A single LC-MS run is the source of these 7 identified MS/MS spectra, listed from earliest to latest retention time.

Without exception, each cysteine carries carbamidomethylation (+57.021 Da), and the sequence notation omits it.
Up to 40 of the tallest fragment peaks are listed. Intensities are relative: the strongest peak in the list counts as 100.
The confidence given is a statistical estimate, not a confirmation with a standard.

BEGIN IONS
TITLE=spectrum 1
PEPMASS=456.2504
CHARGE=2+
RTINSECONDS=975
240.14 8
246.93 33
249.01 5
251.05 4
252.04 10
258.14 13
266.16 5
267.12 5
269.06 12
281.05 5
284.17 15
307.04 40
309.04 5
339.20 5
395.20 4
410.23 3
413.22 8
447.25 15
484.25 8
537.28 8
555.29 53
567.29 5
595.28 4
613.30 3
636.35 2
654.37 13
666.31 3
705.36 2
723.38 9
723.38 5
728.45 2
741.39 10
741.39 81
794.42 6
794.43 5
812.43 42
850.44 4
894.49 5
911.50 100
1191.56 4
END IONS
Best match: VASVAAEHK
Assignment confidence: 0.99
Alternative assignments: none close
Calculated mass: 910.4872 Da; Explained intensity: 55%; Observed mass: 910.486 Da
Fragment assignments:
284.17  y2
413.22  y3
484.25  y4
555.29  y5
654.37  y6
741.39  y7
812.43  y8
258.14  b3
395.20  y3-18
537.28  y5-18
636.35  y6-18
723.38  y7-18
794.42  y8-18
339.20  b4-18
410.23  b5-18
447.25  prec-18^2
911.50  prec

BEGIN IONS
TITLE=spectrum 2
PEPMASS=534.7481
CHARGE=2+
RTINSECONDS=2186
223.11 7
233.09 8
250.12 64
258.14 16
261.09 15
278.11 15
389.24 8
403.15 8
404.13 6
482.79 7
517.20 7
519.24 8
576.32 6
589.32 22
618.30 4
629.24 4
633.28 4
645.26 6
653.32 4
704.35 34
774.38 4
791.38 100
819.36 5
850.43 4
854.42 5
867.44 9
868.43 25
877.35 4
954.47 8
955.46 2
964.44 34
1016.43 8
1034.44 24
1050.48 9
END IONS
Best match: NYSDAELEK
Assignment confidence: 0.99
Alternative assignments: none close
Calculated mass: 1067.4771 Da; Explained intensity: 57%; From protein: Glutamate dehydrogenase (XELAEV_18034956mg, A0A974CEW5); Residues: 174-182; Observed mass: 1067.482 Da
Fragment assignments:
389.24  y3
589.32  y5
704.35  y6
791.38  y7
278.11  b2
258.14  y2-18
261.09  b2-17
250.12  a2
403.15  SDAE internal

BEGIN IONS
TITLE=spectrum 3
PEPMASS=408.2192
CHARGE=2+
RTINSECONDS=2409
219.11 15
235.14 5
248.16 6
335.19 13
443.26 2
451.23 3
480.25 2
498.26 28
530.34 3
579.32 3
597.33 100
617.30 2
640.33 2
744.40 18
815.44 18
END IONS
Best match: AFVYSTK
Assignment confidence: 0.99
Alternative assignments: none close
Calculated mass: 814.4225 Da; Explained intensity: 84%; From protein: Large ribosomal subunit protein bL20m (mrpl20, Q5U4Z8); Residues: 49-55; Observed mass: 814.424 Da
Fragment assignments:
248.16  y2
335.19  y3
498.26  y4
597.33  y5
744.40  y6
219.11  b2
480.25  y4-18
579.32  y5-18

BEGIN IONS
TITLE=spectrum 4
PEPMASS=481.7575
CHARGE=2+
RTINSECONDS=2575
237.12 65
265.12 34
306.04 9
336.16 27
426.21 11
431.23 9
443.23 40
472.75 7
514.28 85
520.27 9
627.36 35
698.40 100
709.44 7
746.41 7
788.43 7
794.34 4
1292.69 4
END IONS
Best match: TYALAGPNR
Assignment confidence: 0.99
Alternative assignments: none close
Calculated mass: 961.4981 Da; Explained intensity: 92%; Observed mass: 961.500 Da
Fragment assignments:
443.23  y4
514.28  y5
627.36  y6
698.40  y7
431.23  y8^2
265.12  b2
336.16  b3
520.27  b5
426.21  y4-17
237.12  a2
472.75  prec-18^2

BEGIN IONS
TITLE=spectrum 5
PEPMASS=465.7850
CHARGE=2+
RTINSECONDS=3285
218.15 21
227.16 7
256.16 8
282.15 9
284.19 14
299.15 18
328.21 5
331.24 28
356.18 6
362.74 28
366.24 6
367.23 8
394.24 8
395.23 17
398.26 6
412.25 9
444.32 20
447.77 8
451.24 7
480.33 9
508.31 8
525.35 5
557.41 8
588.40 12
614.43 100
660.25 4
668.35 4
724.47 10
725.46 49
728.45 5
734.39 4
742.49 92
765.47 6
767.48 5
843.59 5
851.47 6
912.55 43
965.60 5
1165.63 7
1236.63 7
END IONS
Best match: STQGLIIAK
Assignment confidence: 0.99
Alternative assignments: none close
Calculated mass: 929.5546 Da; Explained intensity: 51%; Observed mass: 929.555 Da
Fragment assignments:
218.15  y2
331.24  y3
444.32  y4
557.41  y5
614.43  y6
742.49  y7
725.46  y7-17

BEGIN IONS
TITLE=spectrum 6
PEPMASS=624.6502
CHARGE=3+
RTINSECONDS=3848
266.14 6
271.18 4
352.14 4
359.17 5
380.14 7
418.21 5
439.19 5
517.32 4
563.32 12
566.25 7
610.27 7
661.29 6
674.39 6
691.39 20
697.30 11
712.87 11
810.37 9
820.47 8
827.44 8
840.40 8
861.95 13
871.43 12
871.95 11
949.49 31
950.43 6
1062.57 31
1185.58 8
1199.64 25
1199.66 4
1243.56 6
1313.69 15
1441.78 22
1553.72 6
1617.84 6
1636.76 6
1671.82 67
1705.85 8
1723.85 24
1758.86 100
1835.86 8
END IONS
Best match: ISTEQNHIEEQQFIR
Assignment confidence: 0.90
Alternative assignments: none close
Calculated mass: 1870.9173 Da; Explained intensity: 60%; From protein: Small ribosomal subunit protein mS26 (mrps26.L, Q6NTU1); Residues: 136-150; Observed mass: 1870.929 Da
Fragment assignments:
691.39  y5
949.49  y7
1062.57  y8
1199.64  y9
1313.69  y10
1671.82  y13
1758.86  y14
810.37  b7
712.87  y11-17^2
1553.72  y12-17
871.43  y14-17^2
840.40  b14-18^2

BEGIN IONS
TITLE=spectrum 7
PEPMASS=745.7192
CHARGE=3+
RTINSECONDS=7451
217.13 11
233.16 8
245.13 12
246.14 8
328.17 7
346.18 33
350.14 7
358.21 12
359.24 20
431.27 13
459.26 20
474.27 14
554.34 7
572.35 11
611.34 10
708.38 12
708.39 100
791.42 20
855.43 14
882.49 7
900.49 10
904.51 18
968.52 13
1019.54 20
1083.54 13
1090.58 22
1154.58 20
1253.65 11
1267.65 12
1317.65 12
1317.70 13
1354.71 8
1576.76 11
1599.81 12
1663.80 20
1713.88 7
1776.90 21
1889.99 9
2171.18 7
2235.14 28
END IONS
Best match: TPFLLSGTTYADLM(+15.99)PHDLAR
Assignment confidence: 0.99
Alternative assignments: none close
Calculated mass: 2234.1042 Da; Explained intensity: 66%; Observed mass: 2234.136 Da
Fragment assignments:
359.24  y3
474.27  y4
611.34  y5
708.38  y6
855.43  y7
968.52  y8
1083.54  y9
1154.58  y10
1317.65  y11
1576.76  y14
1663.80  y15
1776.90  y16
1889.99  y17
346.18  b3
459.26  b4
572.35  b5
1267.65  b12
791.42  y7-64
904.51  y8-64
1019.54  y9-64
1090.58  y10-64
1253.65  y11-64
328.17  b3-18
554.34  b5-18
900.49  b9-18
2235.14  prec
350.14  YAD internal

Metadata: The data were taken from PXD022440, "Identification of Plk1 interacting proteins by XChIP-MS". This sample is of Xenopus laevis origin. Experimental condition: material: chromatin immunoprecipitate from sperm nuclei replicated in egg extract; extract: formaldehyde cross-linked chromatin immunoprecipitation, in-gel tryptic digest. Protein digestion was performed with trypsin. Acquired on TripleTOF 4600.